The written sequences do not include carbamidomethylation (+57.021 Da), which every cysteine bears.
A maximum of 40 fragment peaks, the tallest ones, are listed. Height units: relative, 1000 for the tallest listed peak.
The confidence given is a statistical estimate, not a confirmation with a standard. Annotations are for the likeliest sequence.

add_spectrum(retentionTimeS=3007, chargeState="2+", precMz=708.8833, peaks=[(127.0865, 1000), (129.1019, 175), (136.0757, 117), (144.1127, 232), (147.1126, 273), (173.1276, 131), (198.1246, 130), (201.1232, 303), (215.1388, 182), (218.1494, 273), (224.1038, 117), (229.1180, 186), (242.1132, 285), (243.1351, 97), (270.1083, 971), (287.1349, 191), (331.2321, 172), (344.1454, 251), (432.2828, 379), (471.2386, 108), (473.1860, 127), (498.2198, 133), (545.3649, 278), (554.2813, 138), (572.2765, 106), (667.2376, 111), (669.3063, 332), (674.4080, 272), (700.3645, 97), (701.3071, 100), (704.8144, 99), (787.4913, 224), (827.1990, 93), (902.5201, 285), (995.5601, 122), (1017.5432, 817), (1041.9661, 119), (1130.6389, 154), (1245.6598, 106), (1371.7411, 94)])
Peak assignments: 147.1126: y1 +K, 218.1494: y2 +A, 331.2321: y3 +L, 432.2828: y4 +T, 545.3649: y5 +L, 674.4080: y6 +E, 787.4913: y7 +L, 902.5201: y8 +D, 1017.5432: y9 +D, 1130.6389: y10 +I, 1245.6598: y11 +D, 287.1349: b2 +[+43.0058]-KD, 129.1019: y1-18, 201.1232: y2-17, 270.1083: b2-17, 498.2198: b4-17, 144.1127: a1, 700.3645: precursor-17^2+, 215.1388: int. LT, 229.1180: int. DI, 243.1351: int. LE, 344.1454: int. DID, 473.1860: int. DDLE
Best candidate: [+43.0058]-KDIDDLELTLAK (confident)
Modified residues: carbamylation on the N-terminus | Calculated monoisotopic mass: 1415.7508 Da | Intensity explained: 66% | Neutral mass: 1415.752 Da | Residues whose order the peaks leave open: none

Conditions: This one is from Homo sapiens. The protein sample was treated with trypsin for digestion. Fragmentation method: HCD.